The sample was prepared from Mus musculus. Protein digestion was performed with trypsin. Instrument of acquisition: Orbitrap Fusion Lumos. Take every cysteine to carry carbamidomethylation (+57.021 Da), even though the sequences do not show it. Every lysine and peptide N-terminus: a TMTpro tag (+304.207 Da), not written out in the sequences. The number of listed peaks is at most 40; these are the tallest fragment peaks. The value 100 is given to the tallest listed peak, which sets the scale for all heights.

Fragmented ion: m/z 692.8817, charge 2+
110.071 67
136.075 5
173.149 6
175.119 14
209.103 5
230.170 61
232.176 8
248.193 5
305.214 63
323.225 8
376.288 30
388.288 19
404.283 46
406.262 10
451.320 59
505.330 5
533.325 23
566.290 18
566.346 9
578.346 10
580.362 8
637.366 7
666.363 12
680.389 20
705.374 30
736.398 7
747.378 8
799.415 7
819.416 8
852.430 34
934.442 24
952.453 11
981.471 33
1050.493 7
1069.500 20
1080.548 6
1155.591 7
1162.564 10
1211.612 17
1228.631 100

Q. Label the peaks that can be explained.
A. y1 +K (451.320) | y2 +D (566.346) | y3 +N (680.389) | y5 +GD (852.430) | y6 +E (981.471) | b1 +V (404.283) | b2 +E (533.325) | b4 +GD (705.374) | b5 +N (819.416) | b6 +D (934.442) | a1 (376.288) | a2 (505.330) | whole tag (305.214)

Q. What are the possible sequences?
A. VEGDNDK
Conf.: firm
Alternatives: none

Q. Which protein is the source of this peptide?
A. RNA-binding protein FXR2 (Fxr2, Q9WVR4), residues 328 to 334.

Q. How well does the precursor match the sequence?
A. Calculated m/z: 692.8818; error: -0.2 ppm.

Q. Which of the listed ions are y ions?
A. y1, y2, y3, y5 and y6.

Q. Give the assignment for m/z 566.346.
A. That's y2 at m/z 566.346, in other words the last 2 residues (DK), charge 1+.